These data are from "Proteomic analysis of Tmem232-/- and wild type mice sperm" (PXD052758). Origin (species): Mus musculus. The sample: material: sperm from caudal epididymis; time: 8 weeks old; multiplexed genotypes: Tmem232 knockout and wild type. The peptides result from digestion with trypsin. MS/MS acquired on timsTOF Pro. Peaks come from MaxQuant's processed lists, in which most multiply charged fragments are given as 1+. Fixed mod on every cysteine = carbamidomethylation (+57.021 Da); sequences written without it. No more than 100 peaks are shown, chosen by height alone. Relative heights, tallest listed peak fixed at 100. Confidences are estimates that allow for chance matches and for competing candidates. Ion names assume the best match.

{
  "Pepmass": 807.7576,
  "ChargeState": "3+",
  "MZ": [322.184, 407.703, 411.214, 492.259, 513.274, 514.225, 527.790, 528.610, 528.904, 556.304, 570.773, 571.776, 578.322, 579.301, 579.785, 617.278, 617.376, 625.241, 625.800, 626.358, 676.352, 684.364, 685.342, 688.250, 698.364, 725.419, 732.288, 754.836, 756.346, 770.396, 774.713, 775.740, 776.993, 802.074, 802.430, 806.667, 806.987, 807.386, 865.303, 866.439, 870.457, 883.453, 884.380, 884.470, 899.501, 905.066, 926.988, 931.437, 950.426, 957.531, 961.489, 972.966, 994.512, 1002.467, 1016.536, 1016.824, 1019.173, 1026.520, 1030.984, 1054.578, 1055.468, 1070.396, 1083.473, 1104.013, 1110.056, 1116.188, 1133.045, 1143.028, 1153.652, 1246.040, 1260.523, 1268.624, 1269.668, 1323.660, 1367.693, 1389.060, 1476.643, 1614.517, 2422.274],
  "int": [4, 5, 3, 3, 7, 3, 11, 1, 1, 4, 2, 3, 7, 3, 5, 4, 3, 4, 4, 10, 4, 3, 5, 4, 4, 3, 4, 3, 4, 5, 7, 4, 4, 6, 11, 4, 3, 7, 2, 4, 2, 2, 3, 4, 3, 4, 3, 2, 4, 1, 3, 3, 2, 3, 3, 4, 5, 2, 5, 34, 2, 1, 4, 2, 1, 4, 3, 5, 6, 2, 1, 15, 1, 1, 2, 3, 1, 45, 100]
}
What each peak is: 513.27 (b4), 527.79 (y10++), 625.80 (b10-H2O++), 626.36 (b5), 802.07 (precursor-NH3+++), 866.44 (b7-NH3), 883.45 (b7), 957.53 (y9), 994.51 (b8-NH3), 1054.58 (y10), 1153.65 (y11), 1268.62 (b10), 1367.69 (b11)
Rank 1: LRDQIQEQEQVPGFHTIAGVR
Probability correct: 0.90
Also possible: nothing close
PTMs: none
Calculated mass: 2420.2561 Da
Mass error: -2.1 ppm
Share of listed intensity explained: 22%
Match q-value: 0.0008
Protein match: Cilia- and flagella-associated protein 57 (Cfap57, Q9D180)
Organism: Mus musculus